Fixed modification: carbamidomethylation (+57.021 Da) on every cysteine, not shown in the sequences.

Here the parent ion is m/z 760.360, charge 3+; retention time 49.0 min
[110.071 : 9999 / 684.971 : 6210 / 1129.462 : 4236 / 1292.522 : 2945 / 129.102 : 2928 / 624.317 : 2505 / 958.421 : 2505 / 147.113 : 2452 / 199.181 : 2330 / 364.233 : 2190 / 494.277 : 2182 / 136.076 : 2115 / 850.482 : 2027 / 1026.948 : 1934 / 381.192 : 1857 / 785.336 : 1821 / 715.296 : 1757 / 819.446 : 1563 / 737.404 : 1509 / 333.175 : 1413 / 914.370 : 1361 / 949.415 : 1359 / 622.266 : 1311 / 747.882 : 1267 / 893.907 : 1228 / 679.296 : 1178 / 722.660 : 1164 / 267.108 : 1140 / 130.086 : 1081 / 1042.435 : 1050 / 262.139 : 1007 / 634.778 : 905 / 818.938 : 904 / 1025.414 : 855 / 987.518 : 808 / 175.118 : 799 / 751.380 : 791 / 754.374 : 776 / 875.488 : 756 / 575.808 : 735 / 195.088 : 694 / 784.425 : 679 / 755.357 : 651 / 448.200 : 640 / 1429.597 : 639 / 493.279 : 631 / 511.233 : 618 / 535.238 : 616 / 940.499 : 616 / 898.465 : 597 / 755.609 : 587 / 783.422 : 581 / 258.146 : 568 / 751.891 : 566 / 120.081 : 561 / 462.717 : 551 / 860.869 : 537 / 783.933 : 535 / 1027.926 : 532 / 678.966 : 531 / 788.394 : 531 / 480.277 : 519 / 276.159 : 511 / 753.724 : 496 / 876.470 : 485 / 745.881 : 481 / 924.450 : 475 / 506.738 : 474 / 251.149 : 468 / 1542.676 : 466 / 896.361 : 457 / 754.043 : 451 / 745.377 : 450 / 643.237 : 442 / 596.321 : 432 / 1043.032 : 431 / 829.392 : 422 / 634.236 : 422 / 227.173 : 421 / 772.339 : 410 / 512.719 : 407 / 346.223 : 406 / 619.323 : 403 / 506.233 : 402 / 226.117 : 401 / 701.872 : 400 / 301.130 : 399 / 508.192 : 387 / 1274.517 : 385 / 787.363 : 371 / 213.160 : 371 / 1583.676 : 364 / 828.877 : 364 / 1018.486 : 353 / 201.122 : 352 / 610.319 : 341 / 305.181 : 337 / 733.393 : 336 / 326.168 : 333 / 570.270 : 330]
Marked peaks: Imm-H (110.071), y1-18 (129.102), y1-17 (130.086), Imm-Y (136.076), y1 (147.113), a2 (199.181), b2 (227.173), int LH (251.149), y2 (262.139), int HE (267.108), int HY (301.130), y3 (333.175), b3-18 (346.223), b3 (364.233), y4 (448.200), b4 (493.279), b8(2+) (494.277), int LHEM (511.233), y9-18(2+) (512.719), y5 (535.238), b9(2+) (575.808), a5 (596.321), b10-18(2+) (610.319), b10(2+) (619.323), y6 (622.266), b5 (624.317), y17(3+) (684.971), y12(2+) (715.296), y18(3+) (722.660), b6 (737.404), b12(2+) (747.882), y7 (785.336), b13(2+) (829.392), b7 (850.482), y15(2+) (893.907), y8-18 (896.361), y8 (914.370), y16-18(2+) (949.415), y16(2+) (958.421), y9-17 (1025.414), y17(2+) (1026.948), y9 (1042.435), y10 (1129.462), y11-18 (1274.517), y11 (1292.522), y12 (1429.597), y13 (1542.676)
Best candidate: LLHEMLLHYSQEYSSDADK, probability 99%
Intensity explained: 71% | Bond coverage: 18 of 18 | Protein: ADP-ribosylation factor-binding protein GGA3 (Gga3, Q8BMI3) | Taxon: Mus musculus | Order taken from the database: none

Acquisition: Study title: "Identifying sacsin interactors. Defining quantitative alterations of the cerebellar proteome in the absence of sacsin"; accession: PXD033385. Species listed for the study: Homo sapiens and Mus musculus. The digesting enzyme was trypsin. Method used for fragmentation: HCD.